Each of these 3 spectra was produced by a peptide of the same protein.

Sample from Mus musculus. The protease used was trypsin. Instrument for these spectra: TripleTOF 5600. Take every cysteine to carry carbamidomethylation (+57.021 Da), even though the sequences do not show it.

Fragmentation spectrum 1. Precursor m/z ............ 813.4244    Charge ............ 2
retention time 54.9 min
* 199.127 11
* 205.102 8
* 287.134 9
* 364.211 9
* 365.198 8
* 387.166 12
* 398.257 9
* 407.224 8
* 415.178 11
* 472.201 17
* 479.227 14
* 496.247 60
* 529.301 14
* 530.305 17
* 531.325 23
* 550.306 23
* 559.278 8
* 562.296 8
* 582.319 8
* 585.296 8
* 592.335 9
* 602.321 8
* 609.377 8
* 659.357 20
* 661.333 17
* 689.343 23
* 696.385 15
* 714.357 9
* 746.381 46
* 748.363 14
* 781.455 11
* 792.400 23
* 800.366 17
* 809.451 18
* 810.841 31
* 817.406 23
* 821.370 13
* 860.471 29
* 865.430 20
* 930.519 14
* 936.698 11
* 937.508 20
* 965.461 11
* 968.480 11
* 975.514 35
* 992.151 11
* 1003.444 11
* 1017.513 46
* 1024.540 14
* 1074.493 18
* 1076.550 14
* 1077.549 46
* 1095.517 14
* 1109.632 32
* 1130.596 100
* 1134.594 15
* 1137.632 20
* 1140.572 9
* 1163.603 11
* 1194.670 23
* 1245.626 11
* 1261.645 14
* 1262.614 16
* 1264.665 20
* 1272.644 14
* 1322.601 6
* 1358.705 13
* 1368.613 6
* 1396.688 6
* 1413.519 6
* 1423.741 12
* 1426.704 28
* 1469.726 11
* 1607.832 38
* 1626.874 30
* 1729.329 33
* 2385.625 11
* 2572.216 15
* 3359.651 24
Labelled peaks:
y10	1130.596
b4	496.247
y9	1017.513
a10	1109.632
y6	689.343
y7	817.406
b8	937.508
b10	1137.632
b7	809.451
y7-NH3	800.366
y4-NH3	472.201
b4-NH3	479.227
b9	1024.540
y12	1358.705
y11	1245.626
y3-NH3	415.178
a7	781.455
Best candidate: (pyro)-QRLDISIQSLGPCR (prob. 99%)

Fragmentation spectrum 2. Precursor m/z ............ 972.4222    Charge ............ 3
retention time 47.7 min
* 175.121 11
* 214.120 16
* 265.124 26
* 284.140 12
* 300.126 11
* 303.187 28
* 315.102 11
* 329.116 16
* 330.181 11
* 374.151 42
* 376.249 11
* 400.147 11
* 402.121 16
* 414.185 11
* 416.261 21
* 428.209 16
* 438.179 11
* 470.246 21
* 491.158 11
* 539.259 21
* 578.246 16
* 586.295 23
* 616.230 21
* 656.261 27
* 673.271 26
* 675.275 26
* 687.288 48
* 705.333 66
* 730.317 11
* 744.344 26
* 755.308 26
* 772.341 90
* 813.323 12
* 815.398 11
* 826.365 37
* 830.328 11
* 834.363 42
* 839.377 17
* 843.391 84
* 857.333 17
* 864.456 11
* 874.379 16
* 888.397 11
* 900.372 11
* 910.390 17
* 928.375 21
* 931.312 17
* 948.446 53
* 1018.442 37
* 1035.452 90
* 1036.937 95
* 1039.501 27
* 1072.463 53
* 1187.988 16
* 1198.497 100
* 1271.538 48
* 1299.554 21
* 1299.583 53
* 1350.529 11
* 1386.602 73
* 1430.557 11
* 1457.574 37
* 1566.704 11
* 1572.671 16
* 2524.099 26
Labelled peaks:
y9	1198.497
y18++	1036.937
b7	772.341
y8	1035.452
b8	843.391
y11	1386.602
y5	705.333
y19++	1072.463
y23++	1271.538
y6	834.363
b3	374.151
y8-NH3	1018.442
b8-NH3	826.365
b6-NH3	656.261
b10	1039.501
b6	673.271
b7-NH3	755.308
y23-H2O	2524.099
y3	416.261
int. PAMVA	470.246
y10	1299.554
y13	1572.671
b2	214.120
y1	175.121
int. SNEC	491.158
Best candidate: NVCPAMVAPVCGSDASTYSNECELQR (prob. 99%)

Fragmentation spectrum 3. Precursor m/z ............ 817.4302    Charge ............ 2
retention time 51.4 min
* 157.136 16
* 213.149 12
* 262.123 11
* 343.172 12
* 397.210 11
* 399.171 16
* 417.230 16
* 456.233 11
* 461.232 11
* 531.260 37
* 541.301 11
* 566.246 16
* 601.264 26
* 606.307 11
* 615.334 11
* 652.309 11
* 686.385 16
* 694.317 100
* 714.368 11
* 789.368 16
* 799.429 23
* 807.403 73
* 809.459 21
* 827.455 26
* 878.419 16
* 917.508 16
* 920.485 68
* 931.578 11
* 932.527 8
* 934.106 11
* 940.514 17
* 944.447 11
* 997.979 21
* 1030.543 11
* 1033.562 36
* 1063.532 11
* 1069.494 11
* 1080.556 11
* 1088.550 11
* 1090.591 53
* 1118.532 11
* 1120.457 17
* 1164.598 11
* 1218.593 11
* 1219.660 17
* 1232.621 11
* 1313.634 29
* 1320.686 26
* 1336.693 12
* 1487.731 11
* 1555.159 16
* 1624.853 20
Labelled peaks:
y6	694.317
y7	807.403
y8	920.485
y10	1090.591
y5	531.260
y9	1033.562
b8	827.455
y12	1320.686
b9	940.514
y11	1219.660
a2	157.136
y3-NH3	343.172
b4-H2O	397.210
b7	714.368
Best candidate: ALETEGLLLYNGNAR (prob. 99%)

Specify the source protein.
Agrin (Agrn, A2ASQ1).